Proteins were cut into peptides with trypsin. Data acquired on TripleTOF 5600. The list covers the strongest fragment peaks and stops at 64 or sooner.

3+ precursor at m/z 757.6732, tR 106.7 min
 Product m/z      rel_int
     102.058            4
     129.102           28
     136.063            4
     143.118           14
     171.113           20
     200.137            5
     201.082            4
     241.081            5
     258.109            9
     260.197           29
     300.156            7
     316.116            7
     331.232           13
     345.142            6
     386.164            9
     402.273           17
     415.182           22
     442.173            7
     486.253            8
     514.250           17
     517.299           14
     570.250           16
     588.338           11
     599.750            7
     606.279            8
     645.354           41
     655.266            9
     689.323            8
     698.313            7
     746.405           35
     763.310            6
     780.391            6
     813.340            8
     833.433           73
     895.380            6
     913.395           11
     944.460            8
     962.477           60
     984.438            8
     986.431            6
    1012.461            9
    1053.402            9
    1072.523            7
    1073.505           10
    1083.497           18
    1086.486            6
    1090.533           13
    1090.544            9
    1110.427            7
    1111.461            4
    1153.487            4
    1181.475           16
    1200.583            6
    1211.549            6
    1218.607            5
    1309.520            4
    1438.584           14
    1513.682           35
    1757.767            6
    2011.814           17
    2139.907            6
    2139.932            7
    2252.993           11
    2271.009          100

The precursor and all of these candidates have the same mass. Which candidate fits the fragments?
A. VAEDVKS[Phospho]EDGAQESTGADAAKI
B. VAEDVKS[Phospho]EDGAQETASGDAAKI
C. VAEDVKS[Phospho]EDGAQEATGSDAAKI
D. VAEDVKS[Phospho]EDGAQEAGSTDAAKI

A, sequence VAEDVKS[Phospho]EDGAQESTGADAAKI.

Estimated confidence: 99%
Peaks accounted for:
143.118 a2
171.113 b2
258.109 internal QE
260.197 y2
300.156 b3
316.116 internal AED
331.232 y3
345.142 internal QES
386.164 internal GAQE
402.273 y4
415.182 b4
486.253 a5
514.250 b5
517.299 y5
588.338 y6
606.279 b12-H3PO4++
645.354 y7
655.266 b12++
746.405 y8
763.310 b14++
833.433 y9
944.460 y10-H2O
962.477 y10
986.431 y19++
1012.461 b10-H3PO4
1053.402 b9
1072.523 y11-H2O
1073.505 y11-NH3
1083.497 b11-H3PO4
1086.486 y21++
1090.533 y11
1110.427 b10
1181.475 b11
1200.583 y13-H2O
1211.549 b12-H3PO4
1218.607 y13
1309.520 b12
1438.584 b13
1757.767 y17
2011.814 b20
2139.907 b21
2271.009 p